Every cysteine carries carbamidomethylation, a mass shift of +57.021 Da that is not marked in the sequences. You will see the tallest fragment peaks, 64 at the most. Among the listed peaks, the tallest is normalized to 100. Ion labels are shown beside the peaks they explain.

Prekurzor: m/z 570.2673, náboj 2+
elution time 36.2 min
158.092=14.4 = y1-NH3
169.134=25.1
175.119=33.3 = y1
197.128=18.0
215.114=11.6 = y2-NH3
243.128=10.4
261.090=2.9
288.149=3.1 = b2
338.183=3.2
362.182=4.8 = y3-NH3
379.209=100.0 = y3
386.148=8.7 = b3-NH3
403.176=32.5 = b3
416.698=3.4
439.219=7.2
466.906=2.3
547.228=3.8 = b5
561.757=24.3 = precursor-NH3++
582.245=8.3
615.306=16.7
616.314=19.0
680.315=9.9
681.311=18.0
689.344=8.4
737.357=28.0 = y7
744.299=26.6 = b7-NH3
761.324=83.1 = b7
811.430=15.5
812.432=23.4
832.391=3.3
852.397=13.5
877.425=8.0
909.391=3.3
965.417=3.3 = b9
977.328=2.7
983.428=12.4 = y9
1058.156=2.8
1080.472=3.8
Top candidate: RMDGSVDFGR
Match confidence: 0.99
Molecular formula: C46H74N16O16S; Precursor error: +1.0 ppm; Bond coverage: 6 of 9; Protein match: Fibrinogen beta chain (LOC106590856, A0A1S3QC25); Organism: Salmo salar; Measured neutral mass: 1138.520 Da; Specificity: one end was not made by the enzyme; Stretches of unproven order: G4-S5, V6-D7, F8-G9

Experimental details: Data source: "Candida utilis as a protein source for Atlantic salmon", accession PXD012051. The sample was obtained from Salmo salar. Experimental condition: material: blood plasma. The protease used was trypsin. Acquisition instrument: Q Exactive.